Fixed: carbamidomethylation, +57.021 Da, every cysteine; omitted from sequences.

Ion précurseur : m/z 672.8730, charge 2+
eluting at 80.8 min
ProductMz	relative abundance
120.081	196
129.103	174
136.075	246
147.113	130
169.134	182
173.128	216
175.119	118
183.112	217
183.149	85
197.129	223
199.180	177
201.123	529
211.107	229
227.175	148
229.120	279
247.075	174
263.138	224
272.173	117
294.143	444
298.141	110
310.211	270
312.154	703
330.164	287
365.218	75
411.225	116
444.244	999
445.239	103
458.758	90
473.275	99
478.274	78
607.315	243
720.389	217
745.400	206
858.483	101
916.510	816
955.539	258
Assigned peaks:
147.113: y1+ +K
444.244: y4+ +PAE
720.389: y6+ +LY
916.510: y8+ +PV
458.758: y8++
229.120: b2+ +EV
330.164: b3+ +T
129.103: y1-H2O+
211.107: b2-H2O+
312.154: b3-H2O+
411.225: b4-H2O+
201.123: a2+
169.134: internal VP-CO
197.129: internal VP
298.141: internal PAE
310.211: internal PVL
473.275: internal PVLY
136.075: Y immonium
Match: EVTVPVLYPAEK - confident
Monoisotopic mass: 1343.7337 Da; Explained intensity: 64%; From protein: Cell surface glycoprotein MUC18 (Mcam, Q9EPF2); Protein positions: 242-253; Protein's organism: Rattus norvegicus; Observed mass: 1343.731 Da; Residues whose order the peaks leave open: E1-V2, P5-V6, L7-Y8, P9-E11

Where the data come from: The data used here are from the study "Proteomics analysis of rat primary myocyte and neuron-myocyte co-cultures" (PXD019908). The analysed material came from Rattus norvegicus. Sample details: material: neonatal cardiomyocyte and sympathetic neuron co-culture cells; treatment: co-culture with sympathetic stellate neurons. Digestion was done with trypsin. Instrument: Q Exactive.